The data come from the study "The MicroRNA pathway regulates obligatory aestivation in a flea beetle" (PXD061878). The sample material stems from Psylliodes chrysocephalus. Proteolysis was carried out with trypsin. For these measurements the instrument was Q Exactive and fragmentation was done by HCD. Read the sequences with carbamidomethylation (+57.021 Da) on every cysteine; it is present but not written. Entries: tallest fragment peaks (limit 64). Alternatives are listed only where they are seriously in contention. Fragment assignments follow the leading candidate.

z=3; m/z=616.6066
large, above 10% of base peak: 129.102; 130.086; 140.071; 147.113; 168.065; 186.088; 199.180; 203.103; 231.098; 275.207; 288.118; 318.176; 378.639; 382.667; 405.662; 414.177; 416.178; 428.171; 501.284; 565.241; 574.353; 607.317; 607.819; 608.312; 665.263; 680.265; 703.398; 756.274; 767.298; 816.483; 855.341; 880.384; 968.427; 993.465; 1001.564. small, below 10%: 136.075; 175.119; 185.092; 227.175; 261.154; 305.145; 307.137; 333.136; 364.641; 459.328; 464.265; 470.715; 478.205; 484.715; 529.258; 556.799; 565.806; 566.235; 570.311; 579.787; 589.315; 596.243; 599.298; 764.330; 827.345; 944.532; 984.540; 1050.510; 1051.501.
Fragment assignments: 147.113 y1 +K; 261.154 y3 +GG; 318.176 y4 +G; 478.205 y5 +C; 565.241 y6 +S; 680.265 y7 +D; 767.298 y8 +S; 880.384 y9 +I; 993.465 y10 +I; 596.243 b5; 756.274 b6 +C; 378.639 b6^2; 855.341 b7 +V; 428.171 b7^2; 968.427 b8 +I; 484.715 b8^2; 129.102 y1-18; 130.086 y1-17; 231.098 y5-17^2; 827.345 a7; 199.180 int(II-28); 227.175 int(II)
Top candidate: DSQHQCVIISDSCGGGK - almost certain, 99%
Bonds covered: 11 of 16; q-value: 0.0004; Precursor neutral mass: 1846.798 Da; Residues the ladder does not order: D1-Q5